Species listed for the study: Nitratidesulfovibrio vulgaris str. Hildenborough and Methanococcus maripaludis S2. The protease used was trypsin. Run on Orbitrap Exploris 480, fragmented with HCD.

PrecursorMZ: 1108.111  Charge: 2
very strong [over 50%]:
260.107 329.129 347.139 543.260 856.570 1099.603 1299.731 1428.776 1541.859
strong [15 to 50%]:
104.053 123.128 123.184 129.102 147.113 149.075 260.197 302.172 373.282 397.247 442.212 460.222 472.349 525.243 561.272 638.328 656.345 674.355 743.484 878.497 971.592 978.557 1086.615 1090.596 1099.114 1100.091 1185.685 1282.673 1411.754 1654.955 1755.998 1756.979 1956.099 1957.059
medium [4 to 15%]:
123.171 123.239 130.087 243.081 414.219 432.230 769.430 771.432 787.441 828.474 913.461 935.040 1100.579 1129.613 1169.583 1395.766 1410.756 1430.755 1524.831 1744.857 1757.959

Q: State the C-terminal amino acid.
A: It is lysine (K).

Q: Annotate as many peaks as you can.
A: 1541.859 -> y13+; 260.107 -> b2+; 1428.776 -> y12+; 856.570 -> y7+; 347.139 -> b3+; 1299.731 -> y11+; 329.129 -> b3-H2O+; 1099.603 -> precursor-NH3++; 543.260 -> b5-H2O+; 442.212 -> b4-H2O+; 1086.615 -> y9+; 971.592 -> y8+; 260.197 -> y2+; 1755.998 -> y15+; 978.557 -> y17++; 656.345 -> b6-H2O+; 561.272 -> b5+; 1654.955 -> y14+; 373.282 -> y3+; 472.349 -> y4+; 674.355 -> b6+; 147.113 -> y1+; 129.102 -> y1-H2O+; 104.053 -> immonium M; 743.484 -> y6+; 878.497 -> y15++; 1185.685 -> y10+; 1956.099 -> y17+; 302.172 -> internal SIT; 460.222 -> b4+; 1411.754 -> y12-NH3+; 432.230 -> a4+; 1410.756 -> y12-H2O+; 769.430 -> b7-H2O+; 935.040 -> y16++; 1524.831 -> y13-NH3+; 243.081 -> b2-NH3+; 913.461 -> b16-NH3++; 130.087 -> y1-NH3+; 787.441 -> b7+; 771.432 -> y13++

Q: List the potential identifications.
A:
* MQSITILENVDDIRDVLLK, probability 0.99